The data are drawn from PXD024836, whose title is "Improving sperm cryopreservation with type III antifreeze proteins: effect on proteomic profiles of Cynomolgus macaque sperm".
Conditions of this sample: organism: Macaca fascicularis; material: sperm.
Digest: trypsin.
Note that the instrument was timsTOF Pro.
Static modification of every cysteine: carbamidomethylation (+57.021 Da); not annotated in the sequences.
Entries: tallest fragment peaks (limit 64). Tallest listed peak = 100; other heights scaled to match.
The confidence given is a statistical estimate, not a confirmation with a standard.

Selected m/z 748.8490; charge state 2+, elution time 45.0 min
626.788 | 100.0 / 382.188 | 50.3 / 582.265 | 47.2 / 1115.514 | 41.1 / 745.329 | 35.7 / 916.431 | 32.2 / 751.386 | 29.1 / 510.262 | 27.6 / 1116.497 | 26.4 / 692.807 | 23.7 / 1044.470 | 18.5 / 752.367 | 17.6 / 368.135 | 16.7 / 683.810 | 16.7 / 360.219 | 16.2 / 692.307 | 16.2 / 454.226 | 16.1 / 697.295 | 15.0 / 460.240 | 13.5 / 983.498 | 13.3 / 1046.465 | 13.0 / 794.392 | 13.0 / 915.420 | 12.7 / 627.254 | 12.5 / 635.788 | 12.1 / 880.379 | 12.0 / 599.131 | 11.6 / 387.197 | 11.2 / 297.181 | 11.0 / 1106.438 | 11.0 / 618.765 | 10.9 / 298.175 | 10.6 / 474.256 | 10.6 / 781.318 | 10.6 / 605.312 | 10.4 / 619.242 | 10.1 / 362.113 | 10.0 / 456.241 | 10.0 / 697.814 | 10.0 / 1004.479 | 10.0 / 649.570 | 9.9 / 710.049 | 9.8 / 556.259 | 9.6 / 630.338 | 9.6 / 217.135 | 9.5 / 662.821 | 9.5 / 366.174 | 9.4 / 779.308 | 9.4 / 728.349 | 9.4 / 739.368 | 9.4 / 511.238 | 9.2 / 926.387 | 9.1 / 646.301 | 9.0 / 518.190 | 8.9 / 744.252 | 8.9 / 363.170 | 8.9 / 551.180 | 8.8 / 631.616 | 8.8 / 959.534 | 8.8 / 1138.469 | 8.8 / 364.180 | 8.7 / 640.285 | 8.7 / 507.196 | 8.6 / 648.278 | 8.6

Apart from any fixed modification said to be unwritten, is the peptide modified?
The answer is no.

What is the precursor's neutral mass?
By the relation M = (m/z − 1.00728) × 2, M is 1495.683 Da.

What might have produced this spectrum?
  LMHAEYFMNNVK - 0.99

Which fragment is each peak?
360.219 (y3) | 474.256 (y4) | 605.312 (y5) | 752.367 (y6) | 915.420 (y7) | 1044.470 (y8) | 1115.514 (y9) | 626.788 (y10(2+)) | 692.307 (y11(2+)) | 382.188 (b3) | 582.265 (b5) | 745.329 (b6) | 364.180 (b3-18) | 217.135 (a2) | 507.196 (FMNN internal) | 692.807 (y11(2+)+i)

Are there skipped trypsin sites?
It has none.